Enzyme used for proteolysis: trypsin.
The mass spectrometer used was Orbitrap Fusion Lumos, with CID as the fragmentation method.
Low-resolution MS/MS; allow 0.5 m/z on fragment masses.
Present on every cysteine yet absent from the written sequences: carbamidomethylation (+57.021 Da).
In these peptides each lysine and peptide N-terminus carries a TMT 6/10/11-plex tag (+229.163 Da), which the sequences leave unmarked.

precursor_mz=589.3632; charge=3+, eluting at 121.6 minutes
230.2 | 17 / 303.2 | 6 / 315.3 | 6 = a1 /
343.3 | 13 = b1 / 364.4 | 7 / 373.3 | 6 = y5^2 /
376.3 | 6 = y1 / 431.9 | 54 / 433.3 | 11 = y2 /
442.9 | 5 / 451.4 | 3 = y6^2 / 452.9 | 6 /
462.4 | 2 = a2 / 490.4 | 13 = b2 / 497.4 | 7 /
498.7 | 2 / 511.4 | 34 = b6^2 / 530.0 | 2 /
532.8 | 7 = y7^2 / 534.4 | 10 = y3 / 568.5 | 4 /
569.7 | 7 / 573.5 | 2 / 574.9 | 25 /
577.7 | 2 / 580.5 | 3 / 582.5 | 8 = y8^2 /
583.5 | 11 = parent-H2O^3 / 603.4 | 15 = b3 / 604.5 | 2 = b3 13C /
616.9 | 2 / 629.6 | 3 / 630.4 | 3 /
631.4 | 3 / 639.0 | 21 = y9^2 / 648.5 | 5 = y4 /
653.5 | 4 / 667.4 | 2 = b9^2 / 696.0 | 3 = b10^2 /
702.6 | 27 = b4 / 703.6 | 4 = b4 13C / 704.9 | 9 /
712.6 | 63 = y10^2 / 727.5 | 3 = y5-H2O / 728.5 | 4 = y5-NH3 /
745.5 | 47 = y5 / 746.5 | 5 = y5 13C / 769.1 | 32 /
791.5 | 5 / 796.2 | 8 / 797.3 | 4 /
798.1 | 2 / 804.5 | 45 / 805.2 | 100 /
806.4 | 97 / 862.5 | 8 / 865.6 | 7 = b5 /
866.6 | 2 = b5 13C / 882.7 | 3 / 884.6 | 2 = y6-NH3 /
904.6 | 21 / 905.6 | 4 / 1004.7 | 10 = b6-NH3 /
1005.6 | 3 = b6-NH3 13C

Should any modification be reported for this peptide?
No reportable modification.

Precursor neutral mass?
Mass (neutral) 1765.068 Da, computed as (m/z − 1.00728) × 3.

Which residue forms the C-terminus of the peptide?
Lysine, i.e. K.

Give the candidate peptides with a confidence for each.
LFLVYRPNTGK
Estimated probability: 99%